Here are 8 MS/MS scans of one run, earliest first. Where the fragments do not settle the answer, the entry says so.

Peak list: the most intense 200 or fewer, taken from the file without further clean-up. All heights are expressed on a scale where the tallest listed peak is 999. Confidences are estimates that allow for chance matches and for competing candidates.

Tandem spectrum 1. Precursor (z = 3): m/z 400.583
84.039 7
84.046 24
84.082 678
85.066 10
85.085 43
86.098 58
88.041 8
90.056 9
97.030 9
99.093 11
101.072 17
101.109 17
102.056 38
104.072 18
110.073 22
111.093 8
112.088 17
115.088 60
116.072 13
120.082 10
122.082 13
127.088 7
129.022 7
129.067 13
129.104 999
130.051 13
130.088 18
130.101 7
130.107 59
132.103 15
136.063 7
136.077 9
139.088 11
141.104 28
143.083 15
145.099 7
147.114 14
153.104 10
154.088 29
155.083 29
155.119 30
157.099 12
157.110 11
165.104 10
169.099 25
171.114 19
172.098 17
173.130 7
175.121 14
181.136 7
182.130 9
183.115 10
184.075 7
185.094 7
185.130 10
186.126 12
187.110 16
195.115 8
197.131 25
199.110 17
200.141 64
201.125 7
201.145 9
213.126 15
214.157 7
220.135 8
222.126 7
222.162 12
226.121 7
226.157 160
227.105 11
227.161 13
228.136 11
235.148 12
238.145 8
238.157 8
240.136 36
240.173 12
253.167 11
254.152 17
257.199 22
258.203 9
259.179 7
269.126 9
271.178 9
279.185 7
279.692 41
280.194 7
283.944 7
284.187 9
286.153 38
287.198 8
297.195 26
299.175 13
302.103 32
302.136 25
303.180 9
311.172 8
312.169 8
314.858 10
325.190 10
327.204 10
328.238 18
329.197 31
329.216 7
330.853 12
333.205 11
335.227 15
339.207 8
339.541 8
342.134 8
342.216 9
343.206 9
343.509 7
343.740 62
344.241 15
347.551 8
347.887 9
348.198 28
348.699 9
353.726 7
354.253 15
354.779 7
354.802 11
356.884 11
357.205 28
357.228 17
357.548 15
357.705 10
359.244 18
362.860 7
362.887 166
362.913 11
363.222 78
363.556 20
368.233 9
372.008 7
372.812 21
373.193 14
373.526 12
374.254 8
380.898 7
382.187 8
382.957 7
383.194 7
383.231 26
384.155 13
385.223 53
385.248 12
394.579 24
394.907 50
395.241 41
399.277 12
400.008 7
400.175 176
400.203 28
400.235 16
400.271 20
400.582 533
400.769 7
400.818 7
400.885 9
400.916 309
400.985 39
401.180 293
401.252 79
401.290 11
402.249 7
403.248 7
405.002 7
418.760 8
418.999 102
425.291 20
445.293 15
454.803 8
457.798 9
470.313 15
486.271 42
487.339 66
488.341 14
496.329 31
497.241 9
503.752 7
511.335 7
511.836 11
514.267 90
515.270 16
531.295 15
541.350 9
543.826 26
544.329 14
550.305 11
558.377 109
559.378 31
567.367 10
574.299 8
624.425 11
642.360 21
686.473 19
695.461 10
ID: REVEKAKRAL (firm, 99%)
Matched peaks: [(84.05, "imm(E-H2O)"), (84.08, "imm(K-NH3)"), (85.09, "imm(K-NH3) iso1"), (86.10, "imm(L/I)"), (101.11, "imm(K)"), (102.06, "imm(E)"), (112.09, "imm(R-NH3)"), (132.10, "y(1)+"), (185.13, "y(2)-H2O+"), (269.13, "b(2)-NH3+"), (271.18, "y(5)-NH3++"), (279.69, "y(5)++"), (280.19, "y(5)++ iso1"), (286.15, "b(2)+"), (335.23, "y(6)-NH3++"), (342.22, "y(3)-NH3+"), (343.74, "y(6)++"), (344.24, "y(6)++ iso1"), (348.20, "b(6)-H2O++"), (348.70, "b(6)-H2O++ iso1"), (357.21, "b(6)++"), (357.23, "a(3)+"), (357.71, "b(6)++ iso1"), (359.24, "y(3)+"), (385.22, "b(3)+"), (394.58, "prec-H2O+++"), (394.91, "prec-NH3+++"), (395.24, "prec-NH3+++ iso1"), (400.58, "prec+++"), (457.80, "y(8)++"), (470.31, "y(4)-NH3+"), (486.27, "a(4)+"), (487.34, "y(4)+"), (488.34, "y(4)+ iso1"), (497.24, "b(4)-NH3+"), (514.27, "b(4)+"), (515.27, "b(4)+ iso1"), (541.35, "y(5)-NH3+"), (558.38, "y(5)+"), (559.38, "y(5)+ iso1"), (642.36, "b(5)+"), (686.47, "y(6)+")]

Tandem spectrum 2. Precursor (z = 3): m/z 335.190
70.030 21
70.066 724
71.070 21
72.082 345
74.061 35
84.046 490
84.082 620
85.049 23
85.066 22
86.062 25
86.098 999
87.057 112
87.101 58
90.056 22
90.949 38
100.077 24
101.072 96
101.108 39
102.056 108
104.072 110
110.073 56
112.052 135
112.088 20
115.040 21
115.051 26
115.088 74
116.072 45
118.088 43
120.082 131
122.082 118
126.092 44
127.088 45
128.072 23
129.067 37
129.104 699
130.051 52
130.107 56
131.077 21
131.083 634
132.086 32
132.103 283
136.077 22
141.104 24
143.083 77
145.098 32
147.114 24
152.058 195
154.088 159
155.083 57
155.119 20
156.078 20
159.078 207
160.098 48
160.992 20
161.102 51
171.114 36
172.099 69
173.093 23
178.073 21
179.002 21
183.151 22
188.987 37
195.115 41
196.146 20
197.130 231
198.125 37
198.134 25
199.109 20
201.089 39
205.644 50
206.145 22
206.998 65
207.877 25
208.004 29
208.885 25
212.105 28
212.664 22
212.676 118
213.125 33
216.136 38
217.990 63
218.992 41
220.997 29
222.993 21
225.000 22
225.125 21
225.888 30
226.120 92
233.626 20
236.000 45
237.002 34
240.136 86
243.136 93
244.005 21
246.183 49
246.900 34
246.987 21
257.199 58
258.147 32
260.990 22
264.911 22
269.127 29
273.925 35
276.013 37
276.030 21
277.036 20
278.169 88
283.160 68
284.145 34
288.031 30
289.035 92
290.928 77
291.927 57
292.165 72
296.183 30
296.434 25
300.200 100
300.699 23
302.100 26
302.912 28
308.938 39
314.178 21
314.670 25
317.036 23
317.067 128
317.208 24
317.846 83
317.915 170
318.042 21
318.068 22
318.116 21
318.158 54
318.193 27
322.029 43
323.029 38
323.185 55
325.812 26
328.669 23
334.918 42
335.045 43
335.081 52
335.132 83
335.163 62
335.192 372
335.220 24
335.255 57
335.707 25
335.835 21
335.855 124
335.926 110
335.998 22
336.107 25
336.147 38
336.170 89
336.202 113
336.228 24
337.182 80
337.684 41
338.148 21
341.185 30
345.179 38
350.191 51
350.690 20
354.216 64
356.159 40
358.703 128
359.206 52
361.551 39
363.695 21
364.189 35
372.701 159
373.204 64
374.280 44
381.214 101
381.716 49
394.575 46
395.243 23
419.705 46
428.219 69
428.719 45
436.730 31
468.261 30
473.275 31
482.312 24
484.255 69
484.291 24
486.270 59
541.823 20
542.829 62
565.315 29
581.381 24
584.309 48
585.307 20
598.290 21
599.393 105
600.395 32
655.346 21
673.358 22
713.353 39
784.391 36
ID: KESKEAAQL (firm, 99%)
Matched peaks: [(84.05, "imm(E-H2O)"), (84.08, "imm(K-NH3)"), (85.05, "imm(E-H2O) iso1"), (86.10, "imm(L/I)"), (87.10, "imm(L/I) iso1"), (101.07, "imm(Q)"), (101.11, "a(1)+"), (102.06, "imm(E)"), (132.10, "y(1)+"), (173.09, "b(3)++"), (240.14, "b(2)-H2O+"), (243.14, "y(2)-NH3+"), (258.15, "b(2)+"), (328.67, "b(6)-NH3++"), (335.19, "prec+++"), (337.18, "b(6)++"), (337.68, "b(6)++ iso1"), (345.18, "b(3)+"), (363.70, "b(7)-H2O++"), (364.19, "b(7)-NH3++"), (372.70, "b(7)++"), (373.20, "b(7)++ iso1"), (428.22, "b(8)-NH3++"), (428.72, "b(8)-NH3++ iso1"), (436.73, "b(8)++"), (473.28, "b(4)+"), (584.31, "b(5)-H2O+"), (585.31, "b(5)-H2O+ iso1"), (655.35, "b(6)-H2O+"), (673.36, "b(6)+")]

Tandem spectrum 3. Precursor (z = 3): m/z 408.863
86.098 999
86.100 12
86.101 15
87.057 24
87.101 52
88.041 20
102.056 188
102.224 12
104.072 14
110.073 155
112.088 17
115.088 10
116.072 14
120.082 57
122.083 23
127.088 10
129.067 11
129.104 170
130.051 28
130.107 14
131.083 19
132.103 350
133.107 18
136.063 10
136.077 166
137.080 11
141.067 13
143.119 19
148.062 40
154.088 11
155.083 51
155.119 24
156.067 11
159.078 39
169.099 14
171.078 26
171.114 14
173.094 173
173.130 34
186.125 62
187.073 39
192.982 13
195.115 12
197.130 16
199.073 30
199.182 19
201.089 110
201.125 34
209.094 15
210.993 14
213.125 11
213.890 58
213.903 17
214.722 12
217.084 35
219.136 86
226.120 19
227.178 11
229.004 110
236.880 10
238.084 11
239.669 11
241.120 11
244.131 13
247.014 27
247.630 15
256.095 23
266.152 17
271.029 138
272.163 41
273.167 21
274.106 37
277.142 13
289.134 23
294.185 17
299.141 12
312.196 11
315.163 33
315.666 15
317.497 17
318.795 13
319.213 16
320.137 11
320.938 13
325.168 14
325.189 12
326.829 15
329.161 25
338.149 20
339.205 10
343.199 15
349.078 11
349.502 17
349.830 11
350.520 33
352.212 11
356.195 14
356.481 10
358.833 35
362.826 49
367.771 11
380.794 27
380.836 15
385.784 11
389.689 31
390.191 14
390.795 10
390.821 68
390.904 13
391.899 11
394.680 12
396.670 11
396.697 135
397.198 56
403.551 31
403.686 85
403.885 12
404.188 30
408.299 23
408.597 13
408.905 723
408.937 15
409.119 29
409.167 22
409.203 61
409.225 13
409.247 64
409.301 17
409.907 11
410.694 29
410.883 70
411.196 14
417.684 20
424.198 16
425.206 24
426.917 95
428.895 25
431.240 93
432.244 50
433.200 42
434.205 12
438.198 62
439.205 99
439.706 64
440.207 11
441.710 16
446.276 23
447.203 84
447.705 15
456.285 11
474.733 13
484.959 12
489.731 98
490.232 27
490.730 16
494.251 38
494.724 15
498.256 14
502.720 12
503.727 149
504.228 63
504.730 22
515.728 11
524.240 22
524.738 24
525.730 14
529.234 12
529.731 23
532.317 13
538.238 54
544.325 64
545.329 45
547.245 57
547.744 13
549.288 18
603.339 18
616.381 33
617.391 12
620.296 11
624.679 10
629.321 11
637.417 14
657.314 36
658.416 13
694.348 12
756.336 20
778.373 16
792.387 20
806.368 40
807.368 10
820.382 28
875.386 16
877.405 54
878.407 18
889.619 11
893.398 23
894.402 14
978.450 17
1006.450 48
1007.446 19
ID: AEHRYYGESL (firm, 99%)
Matched peaks: [(86.10, "imm(L/I)"), (102.06, "imm(E)"), (110.07, "imm(H)"), (112.09, "imm(R-NH3)"), (132.10, "y(1)+"), (133.11, "y(1)+ iso1"), (136.08, "imm(Y)"), (137.08, "imm(Y) iso1"), (159.08, "internal GE-CO"), (173.09, "a(2)+"), (187.07, "internal GE"), (199.07, "internal ES-H2O"), (201.09, "b(2)+"), (201.13, "y(2)-H2O+"), (217.08, "internal ES"), (219.14, "y(2)+"), (247.63, "b(4)++"), (256.10, "internal GES-H2O"), (274.11, "internal GES"), (320.14, "b(3)-H2O+"), (329.16, "b(5)++"), (338.15, "b(3)+"), (410.69, "b(6)++"), (411.20, "b(6)++ iso1"), (439.21, "b(7)++"), (439.71, "b(7)++ iso1"), (440.21, "b(7)++ iso2"), (494.25, "b(4)+"), (494.72, "b(8)-H2O++"), (503.73, "b(8)++"), (504.23, "b(8)++ iso1"), (504.73, "b(8)++ iso2"), (538.24, "b(9)-H2O++"), (547.25, "b(9)++"), (547.74, "b(9)++ iso1"), (620.30, "internal HRYY"), (629.32, "a(5)+"), (657.31, "b(5)+"), (792.39, "a(6)+"), (820.38, "b(6)+"), (877.41, "b(7)+"), (878.41, "b(7)+ iso1"), (978.45, "a(8)+"), (1006.45, "b(8)+"), (1007.45, "b(8)+ iso1")]

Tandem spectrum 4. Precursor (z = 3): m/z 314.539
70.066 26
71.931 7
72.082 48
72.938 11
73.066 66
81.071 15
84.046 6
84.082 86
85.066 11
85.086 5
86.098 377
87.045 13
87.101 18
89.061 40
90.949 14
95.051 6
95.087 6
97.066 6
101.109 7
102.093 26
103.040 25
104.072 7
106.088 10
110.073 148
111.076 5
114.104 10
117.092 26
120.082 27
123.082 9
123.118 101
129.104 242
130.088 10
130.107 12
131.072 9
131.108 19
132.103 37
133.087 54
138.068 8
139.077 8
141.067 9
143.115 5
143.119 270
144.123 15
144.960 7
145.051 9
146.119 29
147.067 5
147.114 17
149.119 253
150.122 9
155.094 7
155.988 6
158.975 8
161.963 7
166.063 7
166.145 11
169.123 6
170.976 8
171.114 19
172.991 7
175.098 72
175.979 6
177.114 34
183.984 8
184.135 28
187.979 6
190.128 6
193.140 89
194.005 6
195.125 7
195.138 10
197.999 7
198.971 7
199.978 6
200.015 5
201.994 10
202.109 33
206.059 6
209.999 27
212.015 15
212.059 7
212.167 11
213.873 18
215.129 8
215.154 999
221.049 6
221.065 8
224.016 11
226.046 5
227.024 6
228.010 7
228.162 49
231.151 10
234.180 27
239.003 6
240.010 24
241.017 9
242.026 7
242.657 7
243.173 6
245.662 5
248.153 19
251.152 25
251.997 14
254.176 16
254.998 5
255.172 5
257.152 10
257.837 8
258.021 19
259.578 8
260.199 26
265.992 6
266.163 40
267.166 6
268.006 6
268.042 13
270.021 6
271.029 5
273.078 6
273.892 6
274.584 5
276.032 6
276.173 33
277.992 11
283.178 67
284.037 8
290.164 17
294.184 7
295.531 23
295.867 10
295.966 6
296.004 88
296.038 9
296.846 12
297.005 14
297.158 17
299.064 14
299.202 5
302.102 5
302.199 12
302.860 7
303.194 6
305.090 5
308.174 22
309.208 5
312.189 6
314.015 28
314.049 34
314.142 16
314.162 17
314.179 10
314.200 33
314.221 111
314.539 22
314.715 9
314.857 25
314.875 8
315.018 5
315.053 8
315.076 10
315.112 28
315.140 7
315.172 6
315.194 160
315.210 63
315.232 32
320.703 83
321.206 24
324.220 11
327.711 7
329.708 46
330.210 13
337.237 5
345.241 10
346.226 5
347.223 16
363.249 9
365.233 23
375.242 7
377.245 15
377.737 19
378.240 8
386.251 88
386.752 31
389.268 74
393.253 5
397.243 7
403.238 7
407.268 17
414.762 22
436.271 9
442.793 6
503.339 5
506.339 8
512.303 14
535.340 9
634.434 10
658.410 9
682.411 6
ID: KHVFKLGL (fair, 80%); or GLHKVFKL (speculative, 10%)
Matched peaks, taking the likeliest candidate: [(72.08, "imm(V)"), (84.08, "imm(K-NH3)"), (85.09, "imm(K-NH3) iso1"), (86.10, "imm(L/I)"), (87.10, "imm(L/I) iso1"), (101.11, "a(1)+"), (110.07, "imm(H)"), (111.08, "imm(H) iso1"), (120.08, "imm(F)"), (132.10, "y(1)+"), (171.11, "y(2)-H2O+"), (248.15, "b(2)-H2O+"), (266.16, "b(2)+"), (267.17, "b(2)+ iso1"), (312.19, "b(5)-NH3++"), (314.54, "prec+++"), (314.88, "prec+++ iso1"), (320.70, "b(5)++"), (321.21, "b(5)++ iso1"), (337.24, "a(3)+"), (347.22, "b(3)-H2O+"), (365.23, "b(3)+"), (377.25, "b(6)++"), (397.24, "b(7)-NH3++"), (512.30, "b(4)+")]

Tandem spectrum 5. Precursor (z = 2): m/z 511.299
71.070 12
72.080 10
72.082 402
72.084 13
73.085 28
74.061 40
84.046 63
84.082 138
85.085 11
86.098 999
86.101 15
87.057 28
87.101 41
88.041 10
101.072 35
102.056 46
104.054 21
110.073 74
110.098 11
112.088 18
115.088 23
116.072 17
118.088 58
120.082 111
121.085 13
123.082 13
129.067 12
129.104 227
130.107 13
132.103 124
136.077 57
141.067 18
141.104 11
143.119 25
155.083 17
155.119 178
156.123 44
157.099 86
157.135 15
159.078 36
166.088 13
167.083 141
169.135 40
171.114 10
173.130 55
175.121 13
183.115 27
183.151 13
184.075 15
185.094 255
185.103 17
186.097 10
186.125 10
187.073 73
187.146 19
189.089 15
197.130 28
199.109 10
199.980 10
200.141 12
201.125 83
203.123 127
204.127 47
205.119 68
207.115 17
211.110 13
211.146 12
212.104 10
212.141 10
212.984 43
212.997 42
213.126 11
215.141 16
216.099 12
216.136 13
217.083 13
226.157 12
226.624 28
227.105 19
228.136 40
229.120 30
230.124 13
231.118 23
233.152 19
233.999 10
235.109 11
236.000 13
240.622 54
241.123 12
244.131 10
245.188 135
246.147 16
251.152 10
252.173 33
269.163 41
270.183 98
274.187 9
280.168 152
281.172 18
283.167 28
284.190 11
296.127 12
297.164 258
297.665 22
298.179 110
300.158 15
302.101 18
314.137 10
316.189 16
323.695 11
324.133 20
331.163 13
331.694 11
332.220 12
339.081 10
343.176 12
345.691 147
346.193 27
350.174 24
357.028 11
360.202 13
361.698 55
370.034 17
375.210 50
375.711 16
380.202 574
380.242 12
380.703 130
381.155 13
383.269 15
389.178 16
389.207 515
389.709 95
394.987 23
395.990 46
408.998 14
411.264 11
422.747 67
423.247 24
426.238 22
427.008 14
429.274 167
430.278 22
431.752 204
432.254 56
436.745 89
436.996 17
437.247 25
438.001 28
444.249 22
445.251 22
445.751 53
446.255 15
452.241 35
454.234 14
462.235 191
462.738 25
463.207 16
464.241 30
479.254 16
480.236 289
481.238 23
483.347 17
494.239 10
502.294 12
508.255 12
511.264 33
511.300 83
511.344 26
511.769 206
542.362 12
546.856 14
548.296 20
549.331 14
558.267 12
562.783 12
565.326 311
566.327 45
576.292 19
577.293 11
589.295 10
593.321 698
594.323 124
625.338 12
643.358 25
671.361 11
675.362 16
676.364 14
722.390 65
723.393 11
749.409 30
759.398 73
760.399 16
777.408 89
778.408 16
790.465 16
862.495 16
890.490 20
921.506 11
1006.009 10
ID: REGHLPSIL (fair, 80%); or REGHLPSLL (speculative, 15%)
Matched peaks, taking the likeliest candidate: [(84.05, "imm(E-H2O)"), (86.10, "imm(L/I)"), (87.10, "imm(L/I) iso1"), (102.06, "imm(E)"), (110.07, "imm(H)"), (112.09, "imm(R-NH3)"), (132.10, "y(1)+"), (157.10, "internal PS-CO"), (159.08, "internal EG-CO"), (167.08, "internal PS-H2O"), (173.13, "internal SI-CO"), (183.12, "internal SI-H2O"), (183.15, "internal LP-CO"), (185.09, "internal PS"), (186.10, "internal PS iso1"), (187.07, "internal EG"), (201.13, "internal SI"), (211.15, "internal LP"), (240.62, "b(4)++"), (241.12, "b(4)++ iso1"), (245.19, "y(2)+"), (251.15, "internal HL"), (280.17, "internal LPS-H2O"), (281.17, "internal LPS-H2O iso1"), (297.16, "b(5)++"), (297.67, "b(5)++ iso1"), (298.18, "internal LPS"), (324.13, "internal EGH"), (332.22, "y(3)+"), (343.18, "b(3)+"), (345.69, "b(6)++"), (346.19, "b(6)++ iso1"), (380.20, "b(7)-H2O++"), (380.70, "b(7)-H2O++ iso1"), (389.21, "b(7)++"), (389.71, "b(7)++ iso1"), (411.26, "y(4)-H2O+"), (429.27, "y(4)+"), (430.28, "y(4)+ iso1"), (436.75, "b(8)-H2O++"), (437.25, "b(8)-H2O++ iso1"), (445.75, "b(8)++"), (446.26, "b(8)++ iso1"), (452.24, "a(4)+"), (463.21, "b(4)-NH3+"), (480.24, "b(4)+"), (481.24, "b(4)+ iso1"), (502.29, "prec-H2O++"), (511.30, "prec++"), (542.36, "y(5)+"), (565.33, "a(5)+"), (566.33, "a(5)+ iso1"), (576.29, "b(5)-NH3+"), (577.29, "b(5)-NH3+ iso1"), (593.32, "b(5)+"), (594.32, "b(5)+ iso1"), (749.41, "a(7)+"), (759.40, "b(7)-H2O+"), (760.40, "b(7)-H2O+ iso1"), (777.41, "b(7)+"), (778.41, "b(7)+ iso1"), (862.50, "a(8)+"), (890.49, "b(8)+")]

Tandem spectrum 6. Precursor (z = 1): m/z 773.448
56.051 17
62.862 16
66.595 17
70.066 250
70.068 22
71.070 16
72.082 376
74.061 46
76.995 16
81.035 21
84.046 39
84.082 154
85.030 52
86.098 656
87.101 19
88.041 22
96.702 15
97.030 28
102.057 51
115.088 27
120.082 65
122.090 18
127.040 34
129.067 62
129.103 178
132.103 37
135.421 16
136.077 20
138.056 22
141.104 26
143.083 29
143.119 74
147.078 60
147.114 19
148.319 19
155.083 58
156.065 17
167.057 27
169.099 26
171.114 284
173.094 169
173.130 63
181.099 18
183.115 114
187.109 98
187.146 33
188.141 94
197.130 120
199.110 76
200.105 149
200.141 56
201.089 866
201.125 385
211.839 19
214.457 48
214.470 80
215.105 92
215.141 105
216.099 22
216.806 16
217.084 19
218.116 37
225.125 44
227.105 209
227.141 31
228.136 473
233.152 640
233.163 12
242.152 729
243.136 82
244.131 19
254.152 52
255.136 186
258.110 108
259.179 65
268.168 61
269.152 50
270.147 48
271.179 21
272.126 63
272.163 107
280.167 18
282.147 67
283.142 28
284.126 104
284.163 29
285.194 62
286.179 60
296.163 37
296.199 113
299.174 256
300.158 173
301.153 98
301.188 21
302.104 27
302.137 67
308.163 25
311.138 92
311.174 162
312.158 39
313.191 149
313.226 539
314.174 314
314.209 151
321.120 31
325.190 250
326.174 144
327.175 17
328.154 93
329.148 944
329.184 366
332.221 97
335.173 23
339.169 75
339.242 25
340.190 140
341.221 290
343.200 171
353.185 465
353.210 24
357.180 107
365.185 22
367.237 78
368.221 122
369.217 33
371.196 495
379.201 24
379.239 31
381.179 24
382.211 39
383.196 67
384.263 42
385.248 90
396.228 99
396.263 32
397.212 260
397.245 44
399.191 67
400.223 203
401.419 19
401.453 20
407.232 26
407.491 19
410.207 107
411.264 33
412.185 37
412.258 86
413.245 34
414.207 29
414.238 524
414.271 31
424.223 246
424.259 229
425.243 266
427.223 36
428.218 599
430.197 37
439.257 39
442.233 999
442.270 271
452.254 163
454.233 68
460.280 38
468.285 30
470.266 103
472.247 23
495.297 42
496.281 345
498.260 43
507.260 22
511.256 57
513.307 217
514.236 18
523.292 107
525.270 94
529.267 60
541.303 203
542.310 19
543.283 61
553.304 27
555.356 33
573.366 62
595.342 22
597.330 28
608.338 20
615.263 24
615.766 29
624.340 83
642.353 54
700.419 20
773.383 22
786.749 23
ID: AEIGAVTL (firm, 98%)
Matched peaks: [(72.08, "imm(V)"), (74.06, "imm(T)"), (84.05, "imm(E-H2O)"), (86.10, "imm(L/I)"), (87.10, "imm(L/I) iso1"), (102.06, "imm(E)"), (132.10, "y(1)+"), (173.09, "a(2)+"), (201.09, "b(2)+"), (215.14, "y(2)-H2O+"), (228.14, "internal GAV"), (233.15, "y(2)+"), (242.15, "internal IGA"), (254.15, "internal AVT-H2O"), (272.16, "internal AVT"), (282.15, "internal EIG-H2O"), (286.18, "a(3)+"), (300.16, "internal EIG"), (314.17, "b(3)+"), (314.21, "y(3)-H2O+"), (329.18, "internal GAVT"), (332.22, "y(3)+"), (341.22, "internal IGAV"), (343.20, "a(4)+"), (353.19, "b(4)-H2O+"), (371.20, "b(4)+"), (385.25, "y(4)-H2O+"), (414.24, "a(5)+"), (424.22, "b(5)-H2O+"), (442.23, "b(5)+"), (442.27, "y(5)-H2O+"), (460.28, "y(5)+"), (513.31, "a(6)+"), (523.29, "b(6)-H2O+"), (541.30, "b(6)+"), (542.31, "b(6)+ iso1"), (555.36, "y(6)-H2O+"), (573.37, "y(6)+"), (624.34, "b(7)-H2O+"), (642.35, "b(7)+")]

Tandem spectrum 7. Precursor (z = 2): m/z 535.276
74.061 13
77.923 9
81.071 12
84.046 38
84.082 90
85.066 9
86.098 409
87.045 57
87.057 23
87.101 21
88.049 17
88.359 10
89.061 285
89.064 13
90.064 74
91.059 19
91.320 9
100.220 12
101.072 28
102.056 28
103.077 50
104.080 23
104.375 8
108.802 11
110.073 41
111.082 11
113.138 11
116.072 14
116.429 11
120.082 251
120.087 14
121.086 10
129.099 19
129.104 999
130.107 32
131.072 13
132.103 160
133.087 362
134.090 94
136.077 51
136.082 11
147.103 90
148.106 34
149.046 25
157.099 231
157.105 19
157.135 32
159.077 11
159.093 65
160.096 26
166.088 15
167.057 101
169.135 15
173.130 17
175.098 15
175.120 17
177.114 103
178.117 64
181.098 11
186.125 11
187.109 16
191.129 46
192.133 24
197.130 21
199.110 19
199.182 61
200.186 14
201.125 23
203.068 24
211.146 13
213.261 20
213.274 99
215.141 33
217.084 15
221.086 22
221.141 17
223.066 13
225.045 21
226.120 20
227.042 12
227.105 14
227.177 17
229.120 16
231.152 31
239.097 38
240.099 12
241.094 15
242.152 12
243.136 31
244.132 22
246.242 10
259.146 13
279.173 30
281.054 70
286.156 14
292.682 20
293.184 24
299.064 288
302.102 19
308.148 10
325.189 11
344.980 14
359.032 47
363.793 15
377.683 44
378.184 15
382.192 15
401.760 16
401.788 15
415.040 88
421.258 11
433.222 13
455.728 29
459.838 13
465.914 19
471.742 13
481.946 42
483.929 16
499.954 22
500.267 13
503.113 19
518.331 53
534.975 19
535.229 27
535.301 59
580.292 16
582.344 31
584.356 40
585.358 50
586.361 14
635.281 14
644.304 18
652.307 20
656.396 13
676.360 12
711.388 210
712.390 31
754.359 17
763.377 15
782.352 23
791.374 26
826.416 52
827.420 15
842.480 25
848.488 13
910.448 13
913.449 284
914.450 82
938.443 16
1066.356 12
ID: GVSDERFFL (firm, 99%)
Matched peaks: [(84.05, "imm(E-H2O)"), (86.10, "imm(L/I)"), (87.10, "imm(L/I) iso1"), (102.06, "imm(E)"), (120.08, "imm(F)"), (121.09, "imm(F) iso1"), (129.10, "a(2)+"), (130.11, "a(2)+ iso1"), (132.10, "y(1)+"), (157.10, "b(2)+"), (187.11, "internal VS"), (203.07, "internal SD"), (226.12, "b(3)-H2O+"), (244.13, "b(3)+"), (279.17, "y(2)+"), (286.16, "internal ER"), (433.22, "internal ERF"), (580.29, "internal ERFF"), (582.34, "y(4)+"), (644.30, "b(6)+"), (711.39, "y(5)+"), (712.39, "y(5)+ iso1"), (763.38, "a(7)+"), (791.37, "b(7)+"), (826.42, "y(6)+"), (827.42, "y(6)+ iso1"), (910.45, "a(8)+"), (913.45, "y(7)+"), (914.45, "y(7)+ iso1"), (938.44, "b(8)+")]

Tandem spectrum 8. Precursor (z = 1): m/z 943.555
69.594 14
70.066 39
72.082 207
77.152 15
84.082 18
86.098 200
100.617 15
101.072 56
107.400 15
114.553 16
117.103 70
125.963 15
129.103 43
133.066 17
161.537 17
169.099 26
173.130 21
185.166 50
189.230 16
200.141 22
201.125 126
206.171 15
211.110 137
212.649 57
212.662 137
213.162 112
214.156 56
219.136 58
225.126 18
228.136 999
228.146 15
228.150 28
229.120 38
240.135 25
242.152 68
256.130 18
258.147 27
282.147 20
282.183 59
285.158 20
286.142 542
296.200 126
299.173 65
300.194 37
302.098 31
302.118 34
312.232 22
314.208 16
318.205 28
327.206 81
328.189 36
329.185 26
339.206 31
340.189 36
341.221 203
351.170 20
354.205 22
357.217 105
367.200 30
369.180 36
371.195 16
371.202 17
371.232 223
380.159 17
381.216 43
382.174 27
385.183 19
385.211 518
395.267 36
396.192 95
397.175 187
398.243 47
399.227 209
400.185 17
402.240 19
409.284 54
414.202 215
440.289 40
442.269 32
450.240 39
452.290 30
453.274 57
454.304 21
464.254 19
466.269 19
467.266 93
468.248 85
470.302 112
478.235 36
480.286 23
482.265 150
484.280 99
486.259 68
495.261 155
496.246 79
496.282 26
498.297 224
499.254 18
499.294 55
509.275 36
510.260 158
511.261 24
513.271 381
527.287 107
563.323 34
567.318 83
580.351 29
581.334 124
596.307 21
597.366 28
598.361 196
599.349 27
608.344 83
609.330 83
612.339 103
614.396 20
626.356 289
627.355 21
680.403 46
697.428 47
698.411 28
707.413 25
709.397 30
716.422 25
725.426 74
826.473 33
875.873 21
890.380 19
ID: VQIGDIVTV (firm, 99%)
Matched peaks: [(72.08, "imm(V)"), (86.10, "imm(L/I)"), (101.07, "imm(Q)"), (200.14, "a(2)+"), (201.13, "y(2)-H2O+"), (219.14, "y(2)+"), (228.14, "b(2)+"), (286.14, "internal IGD"), (296.20, "internal IVT-H2O"), (299.17, "internal QIG"), (300.19, "y(3)-H2O+"), (314.21, "internal IVT"), (318.21, "y(3)+"), (328.19, "internal DIV"), (341.22, "b(3)+"), (381.22, "b(4)-NH3+"), (385.21, "internal GDIV"), (398.24, "b(4)+"), (399.23, "internal IGDI"), (414.20, "internal QIGD"), (495.26, "b(5)-H2O+"), (496.25, "b(5)-NH3+"), (513.27, "b(5)+"), (598.36, "a(6)+"), (608.34, "b(6)-H2O+"), (609.33, "b(6)-NH3+"), (626.36, "b(6)+"), (627.36, "b(6)+ iso1"), (697.43, "a(7)+"), (698.41, "y(7)-H2O+"), (707.41, "b(7)-H2O+"), (716.42, "y(7)+"), (725.43, "b(7)+"), (826.47, "b(8)+")]

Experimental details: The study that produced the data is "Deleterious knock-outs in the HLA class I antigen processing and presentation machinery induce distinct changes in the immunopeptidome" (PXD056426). Sample source (organism): Homo sapiens. HLA-I complexes immunoprecipitated with cross-linked W6/32 antibody from 10^8 cells, C18 desalting, iRT spike-in; Easy-nLC 1200 with 450 mm C18 column, 120 min gradient, Q Exactive HF-X, DDA Top20 and DIA. Sample conditions: strain: HAP1; material: cultured cells; extract: HLA class I immunopeptides (W6/32 immunoprecipitation). Undigested sample; no protease applied. Fragmented by HCD.